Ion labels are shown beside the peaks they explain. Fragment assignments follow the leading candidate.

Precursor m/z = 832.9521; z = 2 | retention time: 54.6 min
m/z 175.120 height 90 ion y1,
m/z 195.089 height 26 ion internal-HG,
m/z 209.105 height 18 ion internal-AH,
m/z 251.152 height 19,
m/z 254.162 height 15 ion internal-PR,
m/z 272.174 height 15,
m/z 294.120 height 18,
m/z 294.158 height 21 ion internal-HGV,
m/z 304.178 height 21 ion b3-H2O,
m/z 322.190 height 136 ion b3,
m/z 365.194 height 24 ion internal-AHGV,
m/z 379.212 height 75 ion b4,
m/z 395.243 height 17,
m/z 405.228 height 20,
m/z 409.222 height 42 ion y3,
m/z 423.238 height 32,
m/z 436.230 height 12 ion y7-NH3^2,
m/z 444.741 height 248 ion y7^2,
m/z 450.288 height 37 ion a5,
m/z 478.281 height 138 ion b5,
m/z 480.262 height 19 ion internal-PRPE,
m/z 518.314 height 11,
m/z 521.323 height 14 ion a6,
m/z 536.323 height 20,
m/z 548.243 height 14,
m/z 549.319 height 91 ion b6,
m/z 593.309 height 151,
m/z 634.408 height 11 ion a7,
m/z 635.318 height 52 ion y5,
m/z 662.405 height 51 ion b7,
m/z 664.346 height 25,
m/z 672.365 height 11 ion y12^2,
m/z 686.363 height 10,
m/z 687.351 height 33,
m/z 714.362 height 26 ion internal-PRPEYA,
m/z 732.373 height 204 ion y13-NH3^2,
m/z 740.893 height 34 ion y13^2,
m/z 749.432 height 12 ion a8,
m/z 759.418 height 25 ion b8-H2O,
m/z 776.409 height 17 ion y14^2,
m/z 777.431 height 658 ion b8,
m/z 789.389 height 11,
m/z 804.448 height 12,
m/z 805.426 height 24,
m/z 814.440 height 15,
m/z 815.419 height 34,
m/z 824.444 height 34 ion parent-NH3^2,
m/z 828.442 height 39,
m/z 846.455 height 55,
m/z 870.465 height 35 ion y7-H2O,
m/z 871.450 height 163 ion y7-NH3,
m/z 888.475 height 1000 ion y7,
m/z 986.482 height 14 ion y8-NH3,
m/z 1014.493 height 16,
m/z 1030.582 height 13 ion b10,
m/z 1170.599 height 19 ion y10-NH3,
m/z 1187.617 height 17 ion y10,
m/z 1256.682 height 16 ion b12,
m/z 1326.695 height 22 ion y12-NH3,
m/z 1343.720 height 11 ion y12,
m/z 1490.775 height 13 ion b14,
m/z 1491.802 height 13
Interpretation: LAHGVALDPRPEYAR
How sure: high, 99%
Also possible: none
PTMs: none; Molecular formula: C74H117N23O21; Theoretical neutral mass: 1663.8794 Da; Precursor error: +6.1 ppm; Intensity explained: 85%; Bonds covered: 11 of 14; Protein's organism: Bombyx mori; Measured neutral mass: 1663.890 Da

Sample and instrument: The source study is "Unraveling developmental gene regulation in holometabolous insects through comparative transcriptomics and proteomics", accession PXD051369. Sampled organism(s): Bombyx mori. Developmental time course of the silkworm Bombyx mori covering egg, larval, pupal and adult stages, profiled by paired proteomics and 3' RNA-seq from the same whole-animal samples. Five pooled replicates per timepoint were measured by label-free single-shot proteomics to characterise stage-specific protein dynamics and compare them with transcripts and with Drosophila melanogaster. The sample: material: whole animal; time: egg, freshly laid (white); stage: egg. Protease used: trypsin. Acquisition details: instrument Orbitrap Exploris 480, fragmentation HCD.